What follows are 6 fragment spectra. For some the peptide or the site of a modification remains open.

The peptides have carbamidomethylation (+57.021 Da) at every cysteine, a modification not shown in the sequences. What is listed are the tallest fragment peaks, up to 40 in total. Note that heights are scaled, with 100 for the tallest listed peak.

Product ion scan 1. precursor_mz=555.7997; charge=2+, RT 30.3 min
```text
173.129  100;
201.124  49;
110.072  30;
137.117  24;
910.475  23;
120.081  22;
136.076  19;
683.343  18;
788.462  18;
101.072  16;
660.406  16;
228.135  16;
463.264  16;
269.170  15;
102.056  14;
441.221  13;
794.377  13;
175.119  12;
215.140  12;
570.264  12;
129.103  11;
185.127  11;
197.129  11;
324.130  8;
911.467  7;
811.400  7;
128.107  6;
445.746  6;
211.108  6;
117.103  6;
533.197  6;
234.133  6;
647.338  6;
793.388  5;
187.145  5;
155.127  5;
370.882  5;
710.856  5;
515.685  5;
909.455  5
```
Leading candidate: TVVQLEGDNK(+8.01) [confident, 99%]
Mods: a heavy SILAC label on K10 | Calculated mass: 1109.5808 Da | Precursor mass error: +3.6 ppm | Share of listed intensity explained: 56% | Neutral mass: 1109.585 Da
Fragment ions:
```text
173.129  100 = a2;
201.124  49 = b2;
110.072  30 = ?;
137.117  24 = y1-H2O;
910.475  23 = y8;
120.081  22 = ?;
136.076  19 = ?;
683.343  18 = y6;
788.462  18 = ?;
101.072  16 = Q immonium;
660.406  16 = ?;
228.135  16 = internal VQ;
463.264  16 = ?;
269.170  15 = y2;
102.056  14 = E immonium;
441.221  13 = y4;
794.377  13 = y7-NH3;
175.119  12 = ?;
215.140  12 = ?;
570.264  12 = y5;
129.103  11 = ?;
185.127  11 = ?;
197.129  11 = ?;
324.130  8 = ?;
911.467  7 = ?;
811.400  7 = y7;
128.107  6 = ?;
445.746  6 = ?;
211.108  6 = ?;
117.103  6 = ?;
533.197  6 = ?;
234.133  6 = ?;
647.338  6 = ?;
793.388  5 = y7-H2O;
187.145  5 = ?;
155.127  5 = y1;
370.882  5 = ?;
710.856  5 = ?;
515.685  5 = ?;
909.455  5 = ?
```

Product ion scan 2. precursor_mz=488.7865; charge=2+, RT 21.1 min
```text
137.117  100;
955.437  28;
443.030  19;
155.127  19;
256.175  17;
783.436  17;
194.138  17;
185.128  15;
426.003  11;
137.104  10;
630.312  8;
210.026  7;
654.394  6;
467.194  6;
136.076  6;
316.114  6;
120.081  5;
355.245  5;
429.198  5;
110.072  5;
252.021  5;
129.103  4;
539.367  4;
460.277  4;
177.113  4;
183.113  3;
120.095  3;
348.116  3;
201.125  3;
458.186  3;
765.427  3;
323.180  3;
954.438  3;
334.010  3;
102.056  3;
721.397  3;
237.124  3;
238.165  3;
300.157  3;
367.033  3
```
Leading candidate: GK(+8.01)EDALVTK(+8.01) [confident, 99%]
Mods: a heavy SILAC label on K2 and a heavy SILAC label on K9 | Calculated mass: 975.5572 Da | Precursor mass error: +1.3 ppm | Share of listed intensity explained: 59% | Protein match: rRNA 2'-O-methyltransferase fibrillarin (FBL, P22087) | Neutral mass: 975.558 Da
Fragment ions:
```text
137.117  100 = y1-H2O;
955.437  28 = ?;
443.030  19 = ?;
155.127  19 = y1;
256.175  17 = y2;
783.436  17 = y7;
194.138  17 = b2;
185.128  15 = ?;
426.003  11 = ?;
137.104  10 = ?;
630.312  8 = ?;
210.026  7 = ?;
654.394  6 = y6;
467.194  6 = ?;
136.076  6 = ?;
316.114  6 = internal EDA;
120.081  5 = ?;
355.245  5 = y3;
429.198  5 = internal EDAL;
110.072  5 = ?;
252.021  5 = ?;
129.103  4 = ?;
539.367  4 = y5;
460.277  4 = y8++;
177.113  4 = b2-NH3;
183.113  3 = ?;
120.095  3 = ?;
348.116  3 = ?;
201.125  3 = ?;
458.186  3 = ?;
765.427  3 = y7-H2O;
323.180  3 = b3;
954.438  3 = ?;
334.010  3 = ?;
102.056  3 = E immonium;
721.397  3 = b7;
237.124  3 = ?;
238.165  3 = y2-H2O;
300.157  3 = internal DAL;
367.033  3 = ?
```

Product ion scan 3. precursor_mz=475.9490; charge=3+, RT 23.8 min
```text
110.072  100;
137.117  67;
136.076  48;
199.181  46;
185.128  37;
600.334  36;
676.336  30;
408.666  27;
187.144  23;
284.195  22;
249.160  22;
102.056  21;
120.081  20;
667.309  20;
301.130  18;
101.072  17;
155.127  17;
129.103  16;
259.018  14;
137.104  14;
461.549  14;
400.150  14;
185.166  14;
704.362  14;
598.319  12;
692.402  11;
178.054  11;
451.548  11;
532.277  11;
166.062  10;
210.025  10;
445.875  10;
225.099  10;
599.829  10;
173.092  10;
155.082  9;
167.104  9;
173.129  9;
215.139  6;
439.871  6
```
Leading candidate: LIAEGNK(+8.01)EELR(+10.01)K(+8.01) [possible, 40%]
Neutral mass: 1424.825 Da
Fragment ions:
```text
110.072  100 = ?;
137.117  67 = y1-H2O;
136.076  48 = ?;
199.181  46 = a2;
185.128  37 = ?;
600.334  36 = y10++;
676.336  30 = ?;
408.666  27 = ?;
187.144  23 = ?;
284.195  22 = ?;
249.160  22 = ?;
102.056  21 = E immonium;
120.081  20 = ?;
667.309  20 = ?;
301.130  18 = ?;
101.072  17 = ?;
155.127  17 = y1;
129.103  16 = ?;
259.018  14 = ?;
137.104  14 = ?;
461.549  14 = ?;
400.150  14 = ?;
185.166  14 = ?;
704.362  14 = ?;
598.319  12 = b6;
692.402  11 = y5;
178.054  11 = ?;
451.548  11 = ?;
532.277  11 = ?;
166.062  10 = ?;
210.025  10 = ?;
445.875  10 = ?;
225.099  10 = ?;
599.829  10 = ?;
173.092  10 = ?;
155.082  9 = ?;
167.104  9 = ?;
173.129  9 = ?;
215.139  6 = ?;
439.871  6 = ?
```

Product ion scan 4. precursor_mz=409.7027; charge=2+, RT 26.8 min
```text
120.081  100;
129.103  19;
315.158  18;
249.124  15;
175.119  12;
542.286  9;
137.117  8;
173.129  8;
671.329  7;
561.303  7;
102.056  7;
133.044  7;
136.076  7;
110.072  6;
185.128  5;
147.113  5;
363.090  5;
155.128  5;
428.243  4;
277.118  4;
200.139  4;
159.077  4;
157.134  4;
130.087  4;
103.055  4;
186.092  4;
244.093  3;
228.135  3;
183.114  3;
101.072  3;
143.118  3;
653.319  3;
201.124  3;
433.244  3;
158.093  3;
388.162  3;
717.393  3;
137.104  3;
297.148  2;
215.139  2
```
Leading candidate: FIADGCK(+8.01) [possible, 45%]
Neutral mass: 817.391 Da
Fragment ions:
```text
120.081  100 = F immonium;
129.103  19 = ?;
315.158  18 = y2;
249.124  15 = ?;
175.119  12 = ?;
542.286  9 = ?;
137.117  8 = y1-H2O;
173.129  8 = ?;
671.329  7 = y6;
561.303  7 = ?;
102.056  7 = ?;
133.044  7 = C(cam) immonium;
136.076  7 = ?;
110.072  6 = ?;
185.128  5 = internal IA;
147.113  5 = ?;
363.090  5 = ?;
155.128  5 = y1;
428.243  4 = ?;
277.118  4 = ?;
200.139  4 = ?;
159.077  4 = ?;
157.134  4 = internal IA-CO;
130.087  4 = ?;
103.055  4 = ?;
186.092  4 = ?;
244.093  3 = internal ADG;
228.135  3 = ?;
183.114  3 = ?;
101.072  3 = ?;
143.118  3 = ?;
653.319  3 = y6-H2O;
201.124  3 = ?;
433.244  3 = ?;
158.093  3 = ?;
388.162  3 = ?;
717.393  3 = ?;
137.104  3 = ?;
297.148  2 = y2-H2O;
215.139  2 = ?
```

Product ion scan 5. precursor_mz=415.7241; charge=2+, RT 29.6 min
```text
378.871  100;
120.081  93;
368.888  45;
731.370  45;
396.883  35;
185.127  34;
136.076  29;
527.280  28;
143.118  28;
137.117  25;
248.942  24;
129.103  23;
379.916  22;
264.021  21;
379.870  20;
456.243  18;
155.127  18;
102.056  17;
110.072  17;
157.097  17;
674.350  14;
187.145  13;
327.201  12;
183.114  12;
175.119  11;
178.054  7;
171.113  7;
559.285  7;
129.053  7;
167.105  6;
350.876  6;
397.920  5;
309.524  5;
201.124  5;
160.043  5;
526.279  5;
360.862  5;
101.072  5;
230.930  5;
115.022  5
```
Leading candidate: VGFAEAAR(+10.01) [confident, 99%]
Mods: a heavy SILAC label on R8 | Calculated mass: 829.4322 Da | Precursor mass error: +1.8 ppm | Share of listed intensity explained: 37% | Protein match: Cathepsin D (CTSD, P07339) | Neutral mass: 829.434 Da
Fragment ions:
```text
378.871  100 = ?;
120.081  93 = F immonium;
368.888  45 = ?;
731.370  45 = y7;
396.883  35 = ?;
185.127  34 = y1;
136.076  29 = ?;
527.280  28 = y5;
143.118  28 = ?;
137.117  25 = ?;
248.942  24 = ?;
129.103  23 = a2;
379.916  22 = ?;
264.021  21 = ?;
379.870  20 = ?;
456.243  18 = y4;
155.127  18 = ?;
102.056  17 = E immonium;
110.072  17 = ?;
157.097  17 = b2;
674.350  14 = y6;
187.145  13 = ?;
327.201  12 = y3;
183.114  12 = ?;
175.119  11 = ?;
178.054  7 = ?;
171.113  7 = ?;
559.285  7 = ?;
129.053  7 = ?;
167.105  6 = ?;
350.876  6 = ?;
397.920  5 = ?;
309.524  5 = ?;
201.124  5 = ?;
160.043  5 = ?;
526.279  5 = ?;
360.862  5 = ?;
101.072  5 = ?;
230.930  5 = ?;
115.022  5 = ?
```

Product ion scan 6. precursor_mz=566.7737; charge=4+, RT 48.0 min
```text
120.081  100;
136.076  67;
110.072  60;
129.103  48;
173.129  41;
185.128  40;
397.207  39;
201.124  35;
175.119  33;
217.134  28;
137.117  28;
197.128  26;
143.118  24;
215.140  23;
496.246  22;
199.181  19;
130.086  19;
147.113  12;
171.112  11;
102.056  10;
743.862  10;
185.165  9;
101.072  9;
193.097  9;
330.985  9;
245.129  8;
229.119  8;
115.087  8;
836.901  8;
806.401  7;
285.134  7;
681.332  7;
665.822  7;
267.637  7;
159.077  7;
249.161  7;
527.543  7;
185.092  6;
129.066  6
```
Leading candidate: LSPFM(+15.99)ADIR(+10.01)DAPQDFHPDR(+10.01) [probable, 85%]
Mods: oxidation on M5, a heavy SILAC label on R9 and a heavy SILAC label on R19 | Calculated mass: 2263.0595 Da | Precursor mass error: +2.7 ppm | Share of listed intensity explained: 53% | Protein match: Filamin-A (FLNA, P21333) | Neutral mass: 2263.066 Da
Fragment ions:
```text
120.081  100 = F immonium;
136.076  67 = ?;
110.072  60 = H immonium;
129.103  48 = ?;
173.129  41 = a2;
185.128  40 = y1;
397.207  39 = y3;
201.124  35 = b2;
175.119  33 = ?;
217.134  28 = internal PF-CO;
137.117  28 = ?;
197.128  26 = ?;
143.118  24 = ?;
215.140  23 = ?;
496.246  22 = y12+++;
199.181  19 = ?;
130.086  19 = ?;
147.113  12 = ?;
171.112  11 = ?;
102.056  10 = ?;
743.862  10 = y12++;
185.165  9 = ?;
101.072  9 = Q immonium;
193.097  9 = ?;
330.985  9 = ?;
245.129  8 = internal PF;
229.119  8 = internal DI;
115.087  8 = ?;
836.901  8 = y14++;
806.401  7 = ?;
285.134  7 = internal FH;
681.332  7 = y5;
665.822  7 = ?;
267.637  7 = y4++;
159.077  7 = ?;
249.161  7 = ?;
527.543  7 = ?;
185.092  6 = internal SP;
129.066  6 = ?
```

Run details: Experimental condition: organism: Homo sapiens; hepatitis C virus; strain: Huh7.5; material: cell lysate streptavidin pull-down; extract: biotinylated proteins, streptavidin enrichment, in-gel trypsin digest. Proteins were cut into peptides with trypsin. Fragmentation was carried out by HCD, with Q Exactive as the instrument.